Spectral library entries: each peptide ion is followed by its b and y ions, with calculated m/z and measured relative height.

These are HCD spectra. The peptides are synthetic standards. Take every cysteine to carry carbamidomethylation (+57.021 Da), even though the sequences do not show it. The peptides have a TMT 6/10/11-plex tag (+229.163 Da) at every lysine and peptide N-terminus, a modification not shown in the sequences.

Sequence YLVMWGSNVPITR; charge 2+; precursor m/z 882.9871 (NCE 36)
175.12 37 y1
276.17 8 y2
389.25 1 y3
393.23 100 b1
486.30 36 y4
506.32 83 b2
585.37 8 y5
605.39 67 b3
699.41 3 y6
736.43 47 b4
786.45 5 y7
843.47 31 y8
922.51 9 b5
979.53 6 b6
1029.55 20 y9
1066.56 5 b7
1160.59 22 y10
1180.60 11 b8
1259.66 15 y11
1279.67 6 b9
1372.74 12 y12
1590.86 1 b12

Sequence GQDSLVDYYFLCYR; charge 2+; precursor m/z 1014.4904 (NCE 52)
175.12 40 y1
287.19 35 b1
338.18 11 y2
415.25 21 b2
498.21 4 y3
530.28 100 b3
611.30 2 y4
617.31 51 b4
730.39 25 b5
758.37 1 y5
829.46 5 b6
944.49 27 b7
1084.49 2 y7
1107.55 1 b8

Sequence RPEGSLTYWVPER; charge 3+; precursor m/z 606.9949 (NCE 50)
175.12 100 y1
193.64 2 b1(2+)
304.16 8 y2
306.69 9 b3(2+)
335.20 5 b4(2+)
378.71 13 b5(2+)
386.27 23 b1
401.21 45 y3
435.26 7 b6(2+)
485.78 8 b7(2+)
500.28 17 y4
612.37 8 b3
669.39 5 b4
686.36 13 y5
756.42 8 b5
849.43 6 y6
869.50 4 b6
950.47 3 y7
970.55 6 b7
1133.62 3 b8

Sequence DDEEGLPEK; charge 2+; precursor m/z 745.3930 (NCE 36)
345.20 21 b1
376.28 37 y1
460.22 43 b2
505.32 3 y2
589.27 16 b3
602.37 100 y3
715.46 8 y4
718.31 21 b4
772.48 19 y5
775.33 46 b5
888.41 52 b6
901.52 9 y6
1030.56 11 y7
1114.51 8 b8
1145.59 5 y8

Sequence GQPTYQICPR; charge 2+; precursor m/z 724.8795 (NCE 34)
175.12 36 y1
272.17 27 y2
287.19 42 b1
415.25 100 b2
432.20 11 y3
545.29 7 y4
613.35 24 b4
673.35 7 y5
776.41 18 b5
836.41 8 y6
904.47 33 b6
937.46 4 y7
1017.56 18 b7
1034.51 56 y8
1162.57 4 y9
1177.59 11 b8
1274.64 9 b9

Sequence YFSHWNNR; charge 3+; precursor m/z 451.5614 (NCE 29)
175.12 8 y1
289.16 5 y2
295.15 1 y4(2+)
363.68 21 y5(2+)
382.70 17 b4(2+)
393.23 13 b1
403.20 42 y3
407.19 3 y6(2+)
475.74 5 b5(2+)
480.73 4 y7(2+)
532.76 4 b6(2+)
540.30 26 b2
589.28 100 y4
589.78 3 b7(2+)
627.33 68 b3
726.34 8 y5
764.39 16 b4
813.38 3 y6
960.44 2 y7

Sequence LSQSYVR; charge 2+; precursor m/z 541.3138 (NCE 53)
175.12 100 y1
274.19 10 y2
343.25 45 b1
430.29 37 b2
437.25 4 y3
524.28 4 y4
558.34 36 b3
645.38 17 b4
652.34 1 y5
739.37 3 y6

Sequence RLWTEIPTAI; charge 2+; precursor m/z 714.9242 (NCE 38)
132.10 13 y1
203.14 17 y2
304.19 8 y3
386.27 7 b1
401.24 32 y4
458.27 100 b5(2+)
499.36 2 b2
514.81 45 b6(2+)
563.33 29 b7(2+)
613.86 29 b8(2+)
649.38 10 b9(2+)
685.43 3 b3
786.48 3 b4
915.52 97 b5
1028.61 32 b6
1226.71 3 b8

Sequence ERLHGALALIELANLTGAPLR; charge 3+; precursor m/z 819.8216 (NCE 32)
175.12 25 y1
288.20 3 y2
359.21 4 b1
383.23 3 b4(2+)
385.26 9 y3
447.26 15 b6(2+)
456.29 4 y4
503.80 37 b7(2+)
513.31 17 y5
539.32 100 b8(2+)
595.86 95 b9(2+)
614.36 29 y6
652.41 36 b10(2+)
716.93 90 b11(2+)
727.45 15 y7
773.47 28 b12(2+)
808.99 18 b13(2+)
841.49 36 y8
866.01 18 b14(2+)
893.52 5 b6
912.53 45 y9
922.55 8 b15(2+)
1025.61 36 y10
1037.10 6 b18(2+)
1077.64 10 b8
1154.65 38 y11
1190.72 11 b9
1267.74 22 y12
1380.82 9 y13

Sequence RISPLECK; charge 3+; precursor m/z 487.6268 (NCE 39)
193.64 24 b1(2+)
250.18 3 b2(2+)
268.66 11 y2(2+)
293.70 27 b3(2+)
333.18 1 y3(2+)
342.22 14 b4(2+)
376.28 63 y1
386.27 15 b1
398.77 29 b5(2+)
438.25 7 y5(2+)
463.29 47 b6(2+)
481.76 2 y6(2+)
499.36 2 b2
536.31 100 y2
538.30 5 y7(2+)
543.30 9 b7(2+)
586.39 9 b3
665.35 66 y3
683.44 2 b4
778.43 13 y4
796.52 7 b5
875.49 10 y5
925.57 9 b6
962.52 3 y6
1075.60 2 y7
1085.60 1 b7

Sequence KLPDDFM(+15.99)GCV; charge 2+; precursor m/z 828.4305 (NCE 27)
278.12 15 y2
335.14 5 y3
482.17 6 y4
514.31 100 b5(2+)
587.43 18 b1
587.85 20 b6(2+)
629.24 12 y5
661.36 48 b7(2+)
689.88 19 b8(2+)
700.51 27 b2
744.27 6 y6
769.89 72 b9(2+)
912.59 13 b4
956.35 13 y8
1027.62 14 b5
1069.43 6 y9
1174.69 7 b6
1321.72 3 b7
1378.74 3 b8

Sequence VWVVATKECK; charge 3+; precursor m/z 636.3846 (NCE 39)
329.24 100 b1
376.28 25 y1
511.81 11 y4(2+)
515.32 44 b2
536.31 24 y2
562.33 18 y5(2+)
597.85 29 y6(2+)
614.39 40 b3
621.90 9 b7(2+)
647.38 40 y7(2+)
665.35 19 y3
686.42 7 b8(2+)
696.92 30 y8(2+)
713.45 18 b4
766.44 3 b9(2+)
784.49 9 b5
789.96 59 y9(2+)
885.54 4 b6
1022.61 4 y4
1123.65 7 y5
1194.69 7 y6
1293.76 5 y7